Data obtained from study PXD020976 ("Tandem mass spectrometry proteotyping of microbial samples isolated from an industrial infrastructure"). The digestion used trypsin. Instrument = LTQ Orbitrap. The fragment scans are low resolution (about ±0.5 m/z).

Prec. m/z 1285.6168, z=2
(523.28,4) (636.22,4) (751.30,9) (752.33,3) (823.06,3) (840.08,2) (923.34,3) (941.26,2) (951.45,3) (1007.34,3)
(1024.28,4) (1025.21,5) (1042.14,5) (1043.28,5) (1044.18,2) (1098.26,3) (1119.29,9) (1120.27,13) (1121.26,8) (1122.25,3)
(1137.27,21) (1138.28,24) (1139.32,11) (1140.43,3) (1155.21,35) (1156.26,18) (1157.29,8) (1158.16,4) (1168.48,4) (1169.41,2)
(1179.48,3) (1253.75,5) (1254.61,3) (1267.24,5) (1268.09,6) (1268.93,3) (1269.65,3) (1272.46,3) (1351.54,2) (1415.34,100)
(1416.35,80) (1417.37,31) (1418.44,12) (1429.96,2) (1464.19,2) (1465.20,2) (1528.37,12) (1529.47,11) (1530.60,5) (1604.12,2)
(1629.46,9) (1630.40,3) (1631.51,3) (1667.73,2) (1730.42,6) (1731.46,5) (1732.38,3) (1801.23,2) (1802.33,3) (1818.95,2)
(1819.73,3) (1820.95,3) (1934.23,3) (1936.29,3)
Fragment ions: 636.22 = y6; 751.30 = y7; 752.33 = y7 13C; 823.06 = b7-NH3; 840.08 = b7; 941.26 = b8; 1024.28 = b9-H2O; 1025.21 = b9-NH3; 1042.14 = b9; 1098.26 = y10; 1137.27 = b10-H2O; 1138.28 = b10-NH3; 1139.32 = b10-NH3 13C; 1155.21 = b10; 1156.26 = b10 13C; 1168.48 = y21++; 1415.34 = y13; 1416.35 = y13 13C; 1528.37 = y14; 1529.47 = y14 13C; 1629.46 = y15; 1630.40 = y15 13C; 1730.42 = y16; 1731.46 = y16 13C
Best match: YASQYNLTTLPGYM[Oxidation]TVDLGAGYR 90%
Monoisotopic mass: 2569.2159 Da | Precursor error: +1.2 ppm | Explained intensity: 68% | Cleavages seen: 8 of 22 | Neutral mass: 2569.219 Da | Residues the ladder does not order: Y1-A2, S3-L7, P11-Y13, M14-V16, L18-R23